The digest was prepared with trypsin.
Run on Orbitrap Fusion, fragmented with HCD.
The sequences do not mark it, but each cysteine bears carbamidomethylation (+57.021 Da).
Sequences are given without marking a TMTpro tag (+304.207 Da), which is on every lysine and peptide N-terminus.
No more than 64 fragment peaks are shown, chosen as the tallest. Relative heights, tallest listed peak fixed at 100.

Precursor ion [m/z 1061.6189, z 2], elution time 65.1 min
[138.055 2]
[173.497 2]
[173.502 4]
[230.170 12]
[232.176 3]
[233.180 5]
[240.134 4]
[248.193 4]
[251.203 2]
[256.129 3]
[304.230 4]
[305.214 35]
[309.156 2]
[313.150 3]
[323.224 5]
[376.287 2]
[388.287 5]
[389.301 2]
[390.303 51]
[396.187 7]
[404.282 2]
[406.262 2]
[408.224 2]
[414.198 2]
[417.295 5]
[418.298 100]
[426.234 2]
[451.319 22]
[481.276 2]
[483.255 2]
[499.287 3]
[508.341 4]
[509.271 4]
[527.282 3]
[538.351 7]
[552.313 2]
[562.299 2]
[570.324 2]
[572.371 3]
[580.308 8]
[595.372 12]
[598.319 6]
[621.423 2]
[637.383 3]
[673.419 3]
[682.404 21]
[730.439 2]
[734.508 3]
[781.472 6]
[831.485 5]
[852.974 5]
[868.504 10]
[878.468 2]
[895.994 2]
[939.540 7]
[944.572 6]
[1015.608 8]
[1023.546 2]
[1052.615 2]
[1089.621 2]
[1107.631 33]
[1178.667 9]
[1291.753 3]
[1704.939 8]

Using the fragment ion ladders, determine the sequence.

The precursor's neutral mass is 2121.223 Da, given m/z 1061.6189 and charge 2+.

y fragments, read from the C-terminus, starting with one water and one proton (19.018):
y1 451.319: +432.301 = K(+304.21)
y2 538.351: +87.032 = S
y3 595.372: +57.021 = G
y4 682.404: +87.032 = S
y5 781.472: +99.068 = V
y6 868.504: +87.032 = S
y7 939.540: +71.036 = A
y9 1107.631: +168.091 = a gap that could be A + P
y10 1178.667: +71.036 = A
y11 1291.753: +113.086 = L/I
y 1704.939: +413.186 = an unresolved gap
The whole peptide (MH+) lies 417.29 above the last y ion, matching L/I with the terminal +304.21

Beginning at a proton (1.007), read the b ions from the N-terminus:
b1 418.298: +417.291 = L/I with the terminal +304.21
b3 572.371: +154.073 = a gap that could be G + P
b4 673.419: +101.048 = T
b5 730.439: +57.020 = G
b6 831.485: +101.046 = T
b7 944.572: +113.087 = L/I
b8 1015.608: +71.036 = A

The steps fix L[gap 154.073]TGTLA[gap 168.091]ASVSGSK, where a mass stands for residues that they leave open. Mass does not tell L from I, so L stands for either.

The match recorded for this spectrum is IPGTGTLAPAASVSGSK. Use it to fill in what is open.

Gap 154.073 -> PG (154.074)
Gap 168.091 -> PA (168.090)
Calculated mass 2121.229 Da; observed 2121.223 Da.

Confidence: 99%
Marked peaks: y1 = 451.32 | y2 = 538.35 | y3 = 595.37 | y4 = 682.40 | y5 = 781.47 | y6 = 868.50 | y7 = 939.54 | y9 = 1107.63 | y10 = 1178.67 | y11 = 1291.75 | y16 = 1704.94 | y16(2+) = 852.97 | b1 = 418.30 | b3 = 572.37 | b4 = 673.42 | b5 = 730.44 | b6 = 831.49 | b7 = 944.57 | b8 = 1015.61 | y9-H2O = 1089.62 | a1 = 390.30 | prec-H2O(2+) = 1052.62 | internal-APA = 240.13 | internal-PGT = 256.13 | internal-PGTG = 313.15 | internal-PGTGT = 414.20 | internal-PAASV = 426.23 | internal-PGTGTL = 527.28 | intact tag = 305.21